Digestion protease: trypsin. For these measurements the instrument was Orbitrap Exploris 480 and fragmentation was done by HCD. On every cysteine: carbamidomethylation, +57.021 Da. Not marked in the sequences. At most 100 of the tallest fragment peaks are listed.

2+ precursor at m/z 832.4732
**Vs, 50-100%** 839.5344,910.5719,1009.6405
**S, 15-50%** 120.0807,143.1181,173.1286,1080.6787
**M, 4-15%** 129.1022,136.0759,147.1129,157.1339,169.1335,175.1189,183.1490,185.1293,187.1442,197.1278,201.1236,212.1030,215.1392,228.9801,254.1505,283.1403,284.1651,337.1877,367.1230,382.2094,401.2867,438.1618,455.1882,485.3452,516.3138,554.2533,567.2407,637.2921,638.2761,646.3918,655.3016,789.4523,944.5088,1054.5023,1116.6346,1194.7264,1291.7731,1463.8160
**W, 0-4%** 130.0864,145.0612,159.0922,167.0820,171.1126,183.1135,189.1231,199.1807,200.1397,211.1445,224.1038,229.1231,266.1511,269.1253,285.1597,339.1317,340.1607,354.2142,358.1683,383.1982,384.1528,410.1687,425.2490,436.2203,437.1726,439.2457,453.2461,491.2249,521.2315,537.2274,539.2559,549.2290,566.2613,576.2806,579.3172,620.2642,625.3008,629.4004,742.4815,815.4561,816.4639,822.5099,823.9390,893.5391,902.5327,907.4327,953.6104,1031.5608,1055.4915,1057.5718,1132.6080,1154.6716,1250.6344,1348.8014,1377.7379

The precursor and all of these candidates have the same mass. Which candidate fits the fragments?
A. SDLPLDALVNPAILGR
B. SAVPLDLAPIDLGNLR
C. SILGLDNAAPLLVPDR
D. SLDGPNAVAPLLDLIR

D, SLDGPNAVAPLLDLIR.

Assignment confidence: firm
Identified fragments: {"143.1181": "internal-AV-CO", "171.1126": "internal-AV", "173.1286": "a2", "175.1189": "y1", "183.1135": "b2-H2O", "183.1490": "internal-PL-CO", "201.1236": "b2", "211.1445": "internal-PL", "212.1030": "internal-PN", "269.1253": "internal-GPN", "283.1403": "internal-PNA", "340.1607": "internal-GPNA", "382.2094": "internal-PNAV", "384.1528": "internal-DGPN", "401.2867": "y3", "453.2461": "internal-PNAVA", "516.3138": "y4", "566.2613": "b6-H2O", "567.2407": "b6-NH3", "629.4004": "y5", "637.2921": "b7-H2O", "638.2761": "b7-NH3", "646.3918": "y12(2+)", "655.3016": "b7", "742.4815": "y6", "822.5099": "y7-NH3", "839.5344": "y7", "893.5391": "y8-NH3", "910.5719": "y8", "1009.6405": "y9", "1080.6787": "y10", "1194.7264": "y11", "1291.7731": "y12", "1348.8014": "y13", "1463.8160": "y14"}
Another precursor seems to contribute: YGDGGVDVLPIGDLFK, charge 2, m/z 832.93; its peaks: y1 147.1129, b6 549.2290, y5 579.3172, y7 789.4523, y8 902.5327, y10 1116.6346